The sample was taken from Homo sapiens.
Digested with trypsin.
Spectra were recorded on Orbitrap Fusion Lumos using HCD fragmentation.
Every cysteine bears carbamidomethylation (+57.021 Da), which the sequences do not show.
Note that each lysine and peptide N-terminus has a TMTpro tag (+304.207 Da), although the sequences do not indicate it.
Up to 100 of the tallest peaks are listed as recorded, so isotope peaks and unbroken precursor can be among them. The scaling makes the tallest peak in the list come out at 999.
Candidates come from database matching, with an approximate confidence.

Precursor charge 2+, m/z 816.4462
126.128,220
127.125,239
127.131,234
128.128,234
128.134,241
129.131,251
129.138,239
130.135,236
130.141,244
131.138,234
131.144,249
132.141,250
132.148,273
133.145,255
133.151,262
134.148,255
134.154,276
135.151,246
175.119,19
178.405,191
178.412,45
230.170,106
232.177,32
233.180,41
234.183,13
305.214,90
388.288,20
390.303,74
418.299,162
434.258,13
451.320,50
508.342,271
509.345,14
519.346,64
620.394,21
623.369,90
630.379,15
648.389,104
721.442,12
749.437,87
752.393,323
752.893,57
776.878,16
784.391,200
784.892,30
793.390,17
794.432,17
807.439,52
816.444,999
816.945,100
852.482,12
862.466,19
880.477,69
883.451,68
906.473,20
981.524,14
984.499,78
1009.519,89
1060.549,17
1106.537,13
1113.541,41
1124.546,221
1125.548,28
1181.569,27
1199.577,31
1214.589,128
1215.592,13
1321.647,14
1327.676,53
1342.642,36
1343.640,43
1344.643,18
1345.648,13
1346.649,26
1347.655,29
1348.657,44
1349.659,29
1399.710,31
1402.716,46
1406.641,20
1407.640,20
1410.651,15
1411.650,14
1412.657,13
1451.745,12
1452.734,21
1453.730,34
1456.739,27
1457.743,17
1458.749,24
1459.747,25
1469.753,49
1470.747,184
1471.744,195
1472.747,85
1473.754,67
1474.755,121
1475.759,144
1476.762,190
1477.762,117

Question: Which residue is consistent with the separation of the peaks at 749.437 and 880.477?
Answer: A gap of 131.040 fits methionine (M), residue mass 131.040.

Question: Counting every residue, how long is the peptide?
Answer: Number of residues: 9.

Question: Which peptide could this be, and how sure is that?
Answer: LTETMEDGK
Posterior probability: 0.99
Competing matches: none close

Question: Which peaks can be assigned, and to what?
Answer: 126.128 is reporter ion; 127.125 is reporter ion; 127.131 is reporter ion; 128.128 is reporter ion; 128.134 is reporter ion; 129.131 is reporter ion; 129.138 is reporter ion; 130.135 is reporter ion; 130.141 is reporter ion; 131.138 is reporter ion; 131.144 is reporter ion; 132.141 is reporter ion; 132.148 is reporter ion; 133.145 is reporter ion; 133.151 is reporter ion; 134.148 is reporter ion; 134.154 is reporter ion; 135.151 is reporter ion; 305.214 is intact tag; 390.303 is a1; 418.299 is b1; 451.320 is y1; 508.342 is y2; 509.345 is y2 iso1; 519.346 is b2; 620.394 is a3; 623.369 is y3; 630.379 is b3-H2O; 648.389 is b3; 721.442 is a4; 749.437 is b4; 807.439 is parent-H2O(2+); 816.444 is parent(2+); 816.945 is parent(2+) iso1; 852.482 is a5; 862.466 is b5-H2O; 880.477 is b5; 883.451 is y5; 981.524 is a6; 984.499 is y6; 1009.519 is b6; 1106.537 is b7-H2O; 1113.541 is y7; 1124.546 is b7; 1125.548 is b7 iso1; 1181.569 is b8; 1214.589 is y8; 1215.592 is y8 iso1

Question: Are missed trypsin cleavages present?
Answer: None.

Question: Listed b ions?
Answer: b1, b2, b3, b4, b5, b6, b7 and b8.

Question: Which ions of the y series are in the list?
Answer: y1, y2, y3, y5, y6, y7 and y8.